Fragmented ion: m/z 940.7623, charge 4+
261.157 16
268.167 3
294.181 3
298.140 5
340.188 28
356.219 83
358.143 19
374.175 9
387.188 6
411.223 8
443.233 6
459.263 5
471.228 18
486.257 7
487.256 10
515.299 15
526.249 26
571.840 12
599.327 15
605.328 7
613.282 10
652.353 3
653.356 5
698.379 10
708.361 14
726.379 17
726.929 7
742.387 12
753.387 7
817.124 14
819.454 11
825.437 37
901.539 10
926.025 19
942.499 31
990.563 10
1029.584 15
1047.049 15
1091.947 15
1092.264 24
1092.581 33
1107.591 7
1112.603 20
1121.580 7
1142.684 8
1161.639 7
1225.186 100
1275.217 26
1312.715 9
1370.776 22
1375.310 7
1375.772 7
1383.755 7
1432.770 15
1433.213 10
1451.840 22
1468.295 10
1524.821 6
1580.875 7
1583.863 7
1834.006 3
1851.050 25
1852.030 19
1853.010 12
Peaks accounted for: 261.157 y2 | 268.167 int. PGI | 340.188 int. PEL | 356.219 b3 | 358.143 int. MPE | 374.175 int. EIM | 387.188 int. LADS | 411.223 int. PELA | 459.263 a4 | 471.228 int. EIMP | 487.256 b4 | 526.249 int. PELAD | 599.327 int. PMEIK | 605.328 y5 | 613.282 int. PELADS | 742.387 y6 | 817.124 y23³⁺ | 926.025 y18²⁺ | 1091.947 y31³⁺ | 1112.603 y10 | 1225.186 y23²⁺ | 1312.715 y12 | 1383.755 y13 | 1583.863 y15 | 1834.006 y18-NH3 | 1851.050 y18
Likeliest peptide: IEIMPELADSLVPMEIKPGISLATVSAVLHTKDNK
Certainty: 0.90
Mods: none | Molecular formula: C167H283N41O52S2 | Backbone bonds with an ion: 11 of 34 | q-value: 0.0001 | From protein: Integrator complex subunit 9 (Ints9, Q8K114) | Measured neutral mass: 3759.020 Da | Stretches of unproven order: I1-I3, P5-V12, P13-K17, P18-I20, S21-L22, T24-V25, S26-L29, T31-D33, N34-K35

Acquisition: Derived from Mus musculus. Experimental condition: material: nuclear extract; extract: GFP-trap immunoprecipitate. The digesting enzyme was trypsin. MS/MS on Q Exactive HF-X, fragmentation by HCD.